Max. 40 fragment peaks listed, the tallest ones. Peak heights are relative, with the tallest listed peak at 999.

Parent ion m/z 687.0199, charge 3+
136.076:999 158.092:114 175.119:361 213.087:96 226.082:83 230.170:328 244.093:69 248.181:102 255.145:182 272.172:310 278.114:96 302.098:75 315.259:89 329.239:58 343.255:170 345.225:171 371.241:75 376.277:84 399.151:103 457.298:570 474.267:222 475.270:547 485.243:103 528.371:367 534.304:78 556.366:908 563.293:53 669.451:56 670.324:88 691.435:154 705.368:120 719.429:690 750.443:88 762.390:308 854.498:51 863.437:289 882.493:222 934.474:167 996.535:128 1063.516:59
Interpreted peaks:
175.12	y1
272.17	y2
371.24	y3
534.30	y4
705.37	y6
762.39	y7
863.44	y8
934.47	y9
1063.52	y10
343.26	b1
457.30	b2
556.37	b3
719.43	b4
882.49	b5
996.54	b6
158.09	y1-NH3
255.15	y2-NH3
315.26	a1
528.37	a3
691.44	a4
854.50	a5
226.08	internal-NE-H2O
244.09	internal-NE
278.11	internal-YN
136.08	immonium Y
230.17	cleaved tag
Rank 1: [+229.1629]-INVYYNEATGGNYVPR (confidence 0.99)
Mods: a TMT 6/10/11-plex tag on the N-terminus | Elemental formula: C90[13C]4H140N23[15N]O28 | Calculated monoisotopic mass: 2058.0373 Da | Matched intensity: 79% | Cleavages seen: 14 of 15 | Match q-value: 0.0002 | Protein: Tubulin beta chain (Tubb4a, A6KQR9) | Location: 47-62 | Species: Rattus norvegicus | Observed mass: 2058.038 Da | Residues the ladder does not order: G11-N12

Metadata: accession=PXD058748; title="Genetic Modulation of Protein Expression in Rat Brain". Material from Rattus norvegicus was analysed. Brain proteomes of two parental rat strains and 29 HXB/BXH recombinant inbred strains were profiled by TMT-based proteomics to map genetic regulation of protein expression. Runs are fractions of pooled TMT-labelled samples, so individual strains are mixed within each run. Recorded for this sample: material: whole brain. Peptides were produced with trypsin as the protease. Spectra were recorded on Orbitrap Fusion using HCD fragmentation.